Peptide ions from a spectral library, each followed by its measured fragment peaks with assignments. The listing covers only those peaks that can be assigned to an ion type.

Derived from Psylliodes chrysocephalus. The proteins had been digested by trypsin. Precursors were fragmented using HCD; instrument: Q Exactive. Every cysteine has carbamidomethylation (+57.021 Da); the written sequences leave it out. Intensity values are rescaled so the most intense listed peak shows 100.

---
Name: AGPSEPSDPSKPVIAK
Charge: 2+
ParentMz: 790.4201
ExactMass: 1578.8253
peak_mz: [129.102,147.113,157.096,167.081,185.091,218.150,226.118,295.139,296.123,313.148,314.133,331.232,414.197,424.182,442.194,527.358,569.826,613.242,625.336,726.393,741.300,754.896,781.413,839.532,1138.649,1267.679]
RelativeIntensity: [16,10,5,10,5,19,5,12,12,9,12,5,12,43,29,23,28,5,5,38,12,16,4,49,100,5]
annotation: ["y_1-H2O","y_1","internal PS-CO","internal PS-H2O","internal PS","y_2","b_3","b_4-H2O","internal PSE-H2O","b_4","internal PSE","y_3","a_5","b_5-H2O","b_5","y_5","y_11++","internal PSEPSD","y_12-H2O++","y_14++","b_8","y_15++","p-H2O++","y_8","y_11","y_12"]
Assignment confidence: very strong